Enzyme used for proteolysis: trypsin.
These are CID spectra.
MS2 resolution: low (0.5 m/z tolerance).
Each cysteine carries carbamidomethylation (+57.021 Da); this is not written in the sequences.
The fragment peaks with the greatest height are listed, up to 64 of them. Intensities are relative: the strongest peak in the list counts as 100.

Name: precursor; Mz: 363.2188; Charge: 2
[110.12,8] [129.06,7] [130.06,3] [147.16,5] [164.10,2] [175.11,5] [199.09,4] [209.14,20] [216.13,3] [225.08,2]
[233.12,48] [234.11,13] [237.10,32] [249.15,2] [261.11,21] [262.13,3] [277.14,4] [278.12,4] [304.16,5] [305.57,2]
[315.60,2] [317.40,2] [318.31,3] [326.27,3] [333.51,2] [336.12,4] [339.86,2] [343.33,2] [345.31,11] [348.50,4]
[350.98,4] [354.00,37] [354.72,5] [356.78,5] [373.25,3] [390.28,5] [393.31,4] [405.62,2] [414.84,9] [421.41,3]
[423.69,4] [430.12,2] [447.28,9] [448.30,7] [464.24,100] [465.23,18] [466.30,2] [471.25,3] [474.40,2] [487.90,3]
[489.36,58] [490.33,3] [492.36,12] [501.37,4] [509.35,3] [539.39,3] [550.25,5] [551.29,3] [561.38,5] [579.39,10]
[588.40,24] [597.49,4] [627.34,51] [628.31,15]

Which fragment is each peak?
{"y1 +K": 147.16, "y4 +GVS": 390.28, "y5 +V": 489.36, "y6 +V": 588.40, "b2 +HV": 237.10, "b4 +VG": 393.31, "b5 +V": 492.36, "b6 +S": 579.39, "y2-H2O": 216.13, "y4-NH3": 373.25, "b3-H2O": 318.31, "b6-H2O": 561.38, "a2": 209.14, "precursor-H2O(2+)": 354.00, "y5 iso1": 490.33}

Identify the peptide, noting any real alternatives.
1. HVVGVSK, very strong

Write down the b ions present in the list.
b2, b4, b5 and b6.

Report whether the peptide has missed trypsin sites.
Missed sites: 0.

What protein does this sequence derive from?
Adenylosuccinate synthetase (purA, P29726), residues 260 to 266.

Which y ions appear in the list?
y1, y4, y5 and y6.